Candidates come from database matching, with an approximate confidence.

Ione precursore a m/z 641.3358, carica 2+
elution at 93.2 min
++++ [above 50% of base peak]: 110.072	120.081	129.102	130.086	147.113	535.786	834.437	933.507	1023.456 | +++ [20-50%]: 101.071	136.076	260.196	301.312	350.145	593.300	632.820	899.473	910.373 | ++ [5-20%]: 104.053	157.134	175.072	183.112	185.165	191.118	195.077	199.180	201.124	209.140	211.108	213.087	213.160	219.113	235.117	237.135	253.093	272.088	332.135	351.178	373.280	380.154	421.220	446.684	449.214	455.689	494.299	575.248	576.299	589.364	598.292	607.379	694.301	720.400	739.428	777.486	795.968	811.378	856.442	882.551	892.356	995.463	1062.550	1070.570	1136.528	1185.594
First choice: DSSTNGLISFIK [85%]
PTMs: none
Calculated mass: 1280.6612 Da
Precursor mass error: -3.3 ppm
Source protein: Glucose-6-phosphate isomerase (Gpi, P06745)
Residues: 539-550
Measured neutral mass: 1280.657 Da
Termini: one end was not made by the enzyme
Order taken from the database: D1-N5, G6-L7, S9-F10
Fragment ions: 147.113 y1, 260.196 y2, 494.299 y4, 607.379 y5, 777.486 y7, 129.102 y1-H2O, 130.086 y1-NH3, 272.088 b3-H2O, 175.072 a2, 632.820 precursor-NH3++, 120.081 Imm-F

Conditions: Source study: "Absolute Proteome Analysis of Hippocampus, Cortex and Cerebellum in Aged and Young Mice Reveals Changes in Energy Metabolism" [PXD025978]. Sample from Mus musculus. Proteolysis: trypsin. Fragmentation was carried out by HCD, with Q Exactive HF as the instrument.